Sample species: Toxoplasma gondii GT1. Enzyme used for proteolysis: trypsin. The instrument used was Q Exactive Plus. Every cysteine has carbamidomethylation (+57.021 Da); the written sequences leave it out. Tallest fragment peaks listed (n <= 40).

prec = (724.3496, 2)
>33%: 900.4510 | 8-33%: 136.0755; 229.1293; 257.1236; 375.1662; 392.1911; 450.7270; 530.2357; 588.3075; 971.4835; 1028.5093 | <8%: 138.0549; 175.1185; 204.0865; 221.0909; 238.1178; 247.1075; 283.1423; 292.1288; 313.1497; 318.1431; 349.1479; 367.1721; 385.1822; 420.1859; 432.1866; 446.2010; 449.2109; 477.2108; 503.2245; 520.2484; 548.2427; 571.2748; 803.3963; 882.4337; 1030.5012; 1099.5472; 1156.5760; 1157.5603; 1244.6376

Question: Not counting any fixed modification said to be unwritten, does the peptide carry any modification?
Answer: No, nothing to report.

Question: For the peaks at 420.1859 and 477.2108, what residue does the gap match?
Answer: The distance between the peaks is 57.0249, which fits the residue mass of glycine (G), 57.0215.

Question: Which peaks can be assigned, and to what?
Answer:
* 136.0755 = imm Y
* 175.1185 = y1
* 221.0909 = internal YG
* 257.1236 = internal GAGA
* 292.1288 = b3
* 313.1497 = internal PSQ
* 349.1479 = b4
* 392.1911 = a5
* 420.1859 = b5
* 449.2109 = a6
* 450.7270 = y9(2+)
* 477.2108 = b6
* 520.2484 = a7
* 530.2357 = b7-18
* 548.2427 = b7
* 571.2748 = y6-17
* 588.3075 = y6
* 803.3963 = y8
* 882.4337 = y9-18
* 900.4510 = y9
* 971.4835 = y10
* 1028.5093 = y11
* 1099.5472 = y12
* 1156.5760 = y13

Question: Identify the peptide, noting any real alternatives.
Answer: GAYGAGAPSQPAGTSR [99%]

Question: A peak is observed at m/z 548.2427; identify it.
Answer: Ion: b7. m/z: 548.2427. Corresponds to the first 7 residues (GAYGAGA), charge 1+.